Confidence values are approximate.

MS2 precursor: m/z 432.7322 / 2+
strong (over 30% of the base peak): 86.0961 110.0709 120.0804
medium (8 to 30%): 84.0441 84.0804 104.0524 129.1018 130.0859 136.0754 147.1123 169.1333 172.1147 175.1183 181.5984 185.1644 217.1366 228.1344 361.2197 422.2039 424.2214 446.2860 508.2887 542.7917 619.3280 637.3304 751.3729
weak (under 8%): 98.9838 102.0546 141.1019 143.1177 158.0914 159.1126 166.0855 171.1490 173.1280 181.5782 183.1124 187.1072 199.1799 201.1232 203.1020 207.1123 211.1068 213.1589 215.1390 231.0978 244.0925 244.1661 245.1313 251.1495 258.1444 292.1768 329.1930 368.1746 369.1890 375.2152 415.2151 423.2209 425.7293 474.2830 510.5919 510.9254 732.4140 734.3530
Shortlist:
1) INEFSVR (confidence 98%)
Formula: C38H61N11O12 | Monoisotopic mass: 863.4501 Da | Error: -0.3 ppm | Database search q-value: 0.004 | Source protein: Complement component C9 (C9, P02748) | Position in protein: 502-508 | Peptide ends: one end was not made by the enzyme | Order taken from the database: S5-V6
Marked peaks: 84.0441: immonium E-H2O | 86.0961: immonium L/I | 102.0546: immonium E | 120.0804: immonium F | 158.0914: y1-NH3 | 175.1183: y1 | 211.1068: b2-NH3 | 228.1344: b2 | 361.2197: y3 | 424.2214: prec-NH3++ | 508.2887: y4 | 637.3304: y5 | 734.3530: y6-NH3 | 751.3729: y6

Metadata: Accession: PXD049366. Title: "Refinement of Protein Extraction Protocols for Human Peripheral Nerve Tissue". The material is from Homo sapiens. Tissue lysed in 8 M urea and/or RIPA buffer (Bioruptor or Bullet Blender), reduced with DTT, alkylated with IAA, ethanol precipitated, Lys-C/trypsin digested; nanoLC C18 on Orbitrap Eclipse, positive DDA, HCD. Recorded for this sample: material: sural nerve tissue, fresh frozen; extract: RIPA buffer then 8 M urea, Bullet Blender; dose: 10000 µg tissue. The digesting enzyme was trypsin. Instrument: Orbitrap Eclipse, HCD.